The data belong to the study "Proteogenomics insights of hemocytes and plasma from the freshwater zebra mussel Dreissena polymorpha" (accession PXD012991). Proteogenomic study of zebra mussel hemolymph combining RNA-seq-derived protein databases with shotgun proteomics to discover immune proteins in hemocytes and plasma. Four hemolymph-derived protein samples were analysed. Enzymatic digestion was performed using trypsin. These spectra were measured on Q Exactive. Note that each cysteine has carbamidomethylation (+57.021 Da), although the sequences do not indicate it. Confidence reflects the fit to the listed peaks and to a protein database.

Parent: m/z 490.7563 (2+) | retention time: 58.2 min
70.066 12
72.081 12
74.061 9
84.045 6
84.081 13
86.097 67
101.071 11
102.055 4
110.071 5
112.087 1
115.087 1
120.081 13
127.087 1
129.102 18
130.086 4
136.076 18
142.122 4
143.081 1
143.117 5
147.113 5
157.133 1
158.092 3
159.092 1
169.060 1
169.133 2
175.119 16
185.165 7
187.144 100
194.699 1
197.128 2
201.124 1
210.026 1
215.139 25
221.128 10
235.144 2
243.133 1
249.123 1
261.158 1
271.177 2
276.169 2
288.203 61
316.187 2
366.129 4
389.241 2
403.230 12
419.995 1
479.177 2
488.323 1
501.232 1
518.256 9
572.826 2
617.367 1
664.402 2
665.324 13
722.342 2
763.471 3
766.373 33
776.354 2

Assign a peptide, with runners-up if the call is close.
TLTFDDLR, almost certain

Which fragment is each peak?
175.119 = y1, 288.203 = y2, 403.230 = y3, 518.256 = y4, 665.324 = y5, 766.373 = y6, 215.139 = b2, 316.187 = b3, 158.092 = y1-17, 271.177 = y2-17, 501.232 = y4-17, 197.128 = b2-18, 74.061 = a1, 187.144 = a2, 221.128 = TF-28 internal, 249.123 = TF internal, 479.177 = TFDD internal, 86.097 = L/I immonium, 112.087 = R-17 immonium, 120.081 = F immonium

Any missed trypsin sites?
Missed sites: 0.

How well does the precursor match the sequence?
The error is +0.6 ppm relative to the theoretical m/z of 490.7560.